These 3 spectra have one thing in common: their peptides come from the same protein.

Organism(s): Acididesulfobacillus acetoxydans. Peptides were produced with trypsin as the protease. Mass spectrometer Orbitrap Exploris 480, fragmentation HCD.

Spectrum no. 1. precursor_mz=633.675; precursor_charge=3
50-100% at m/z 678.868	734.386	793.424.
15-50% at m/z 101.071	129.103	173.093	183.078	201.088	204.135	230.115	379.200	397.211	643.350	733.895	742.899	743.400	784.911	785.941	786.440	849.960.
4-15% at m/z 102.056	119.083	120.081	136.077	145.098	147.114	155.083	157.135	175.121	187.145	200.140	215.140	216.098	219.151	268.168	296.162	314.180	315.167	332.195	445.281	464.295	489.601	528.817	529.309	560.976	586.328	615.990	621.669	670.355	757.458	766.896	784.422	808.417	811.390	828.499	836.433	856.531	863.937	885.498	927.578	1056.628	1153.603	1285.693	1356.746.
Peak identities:
mz,ion
147.114,y1
204.135,y2
332.195,y3
445.281,y4
828.499,y7
927.578,y8
464.295,y8++
1056.628,y9
528.817,y9++
586.328,y10++
1285.693,y11
643.350,y11++
1356.746,y12
678.868,y12++
742.899,y13++
793.424,y14++
849.960,y15++
201.088,b2
784.422,b14++
129.103,y1-H2O
315.167,y3-NH3
670.355,y12-NH3++
733.895,y13-H2O++
734.386,y13-NH3++
784.911,y14-NH3++
183.078,b2-H2O
296.162,b3-H2O
397.211,b4-H2O
102.056,a1
173.093,a2
187.145,int LT-CO
215.140,int LT
230.115,int TQ
101.071,immonium Q
743.400,y13++ isotope
Proposed peptide: EALTQANDEVNRILQGK [very high]

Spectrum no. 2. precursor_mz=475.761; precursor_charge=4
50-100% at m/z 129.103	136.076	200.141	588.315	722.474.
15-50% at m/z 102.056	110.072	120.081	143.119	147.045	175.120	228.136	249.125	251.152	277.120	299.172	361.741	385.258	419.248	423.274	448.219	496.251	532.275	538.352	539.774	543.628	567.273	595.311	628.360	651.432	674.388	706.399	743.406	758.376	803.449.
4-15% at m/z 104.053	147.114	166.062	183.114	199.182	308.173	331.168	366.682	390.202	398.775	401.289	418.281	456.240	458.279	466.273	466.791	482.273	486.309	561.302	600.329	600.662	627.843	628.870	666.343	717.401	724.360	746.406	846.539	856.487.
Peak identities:
mz,ion
175.120,y1
385.258,y3
486.309,y4
308.173,y5++
743.406,y6
856.487,y7
746.406,y12++
543.628,y13+++
600.329,y15+++
758.376,b13++
299.172,y5-H2O++
102.056,immonium E
104.053,immonium M
110.072,immonium H
136.076,immonium Y
600.662,y15+++ isotope
Proposed peptide: TGIHVNYMKLQETPLR [very high]

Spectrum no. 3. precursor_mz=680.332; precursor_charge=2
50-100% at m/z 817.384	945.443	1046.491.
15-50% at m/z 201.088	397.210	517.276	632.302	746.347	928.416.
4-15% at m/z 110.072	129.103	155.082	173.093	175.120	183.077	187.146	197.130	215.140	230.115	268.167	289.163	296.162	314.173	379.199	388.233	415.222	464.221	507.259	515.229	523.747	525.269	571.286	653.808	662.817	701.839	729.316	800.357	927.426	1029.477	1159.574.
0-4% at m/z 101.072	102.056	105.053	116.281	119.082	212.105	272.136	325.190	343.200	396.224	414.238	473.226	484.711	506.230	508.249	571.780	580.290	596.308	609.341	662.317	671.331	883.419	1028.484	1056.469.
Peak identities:
mz,ion
175.120,y1
289.163,y2
388.233,y3
517.276,y4
632.302,y5
746.347,y6
817.384,y7
945.443,y8
473.226,y8++
1046.491,y9
523.747,y9++
1159.574,y10
580.290,y10++
201.088,b2
314.173,b3
415.222,b4
272.136,y2-NH3
729.316,y6-NH3
800.357,y7-NH3
927.426,y8-H2O
928.416,y8-NH3
464.221,y8-H2O++
1028.484,y9-H2O
571.286,y10-H2O++
571.780,y10-NH3++
183.077,b2-H2O
296.162,b3-H2O
397.210,b4-H2O
525.269,b5-H2O
596.308,b6-H2O
102.056,a1
173.093,a2
671.331,precursor-H2O++
187.146,int LT-CO
197.130,int LT-H2O
212.105,int TQ-H2O
215.140,int LT
230.115,int TQ
325.190,int LTQ-H2O
343.200,int LTQ
414.238,int ALTQ
101.072,immonium Q
Proposed peptide: EALTQANDEVNR [very high]

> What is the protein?
Family 1 extracellular solute-binding protein (DEACI_1562, A0A8S0W7L6).

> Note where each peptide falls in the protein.
TGIHVNYMKLQETPLR (70-85), EALTQANDEVNR (419-430), EALTQANDEVNRILQGK (419-435).

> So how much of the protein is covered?
In residues: 33 of 435, or 8%.